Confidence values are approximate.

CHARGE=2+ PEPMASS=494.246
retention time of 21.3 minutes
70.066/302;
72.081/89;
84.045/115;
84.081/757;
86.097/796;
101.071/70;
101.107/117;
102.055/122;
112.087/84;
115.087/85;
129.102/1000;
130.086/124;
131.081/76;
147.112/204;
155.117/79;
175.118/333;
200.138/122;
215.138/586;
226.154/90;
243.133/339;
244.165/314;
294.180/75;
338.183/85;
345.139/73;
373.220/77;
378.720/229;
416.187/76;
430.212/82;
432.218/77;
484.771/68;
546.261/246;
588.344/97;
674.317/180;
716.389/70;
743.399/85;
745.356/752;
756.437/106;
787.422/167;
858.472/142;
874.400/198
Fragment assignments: y1 +R (175.118); y3 +QE (432.218); y4 +N (546.261); y5 +Q (674.317); y6 +A (745.356); y7 +E (874.400); b2 +LE (243.133); a2 (215.138); E-H2O immonium (84.045); L/I immonium (86.097); Q immonium (101.071); E immonium (102.055); R-NH3 immonium (112.087)
Leading candidate: LEAQNQER
How sure: 99%
Calculated mass: 986.4781 Da; Intensity explained: 45%; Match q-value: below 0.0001; Observed mass: 986.477 Da; Order not shown by the fragments: Q6-E7

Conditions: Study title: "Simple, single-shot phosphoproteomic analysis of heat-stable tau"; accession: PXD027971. Species listed for the study: Macaca mulatta and Rattus norvegicus. The sample: material: dorsolateral prefrontal cortex; time: 19.5 years of age; age group: aged, low tau phosphorylation; extract: heat-stable fraction, total lysate (unenriched). Proteins were digested with trypsin. Instrument = Q Exactive.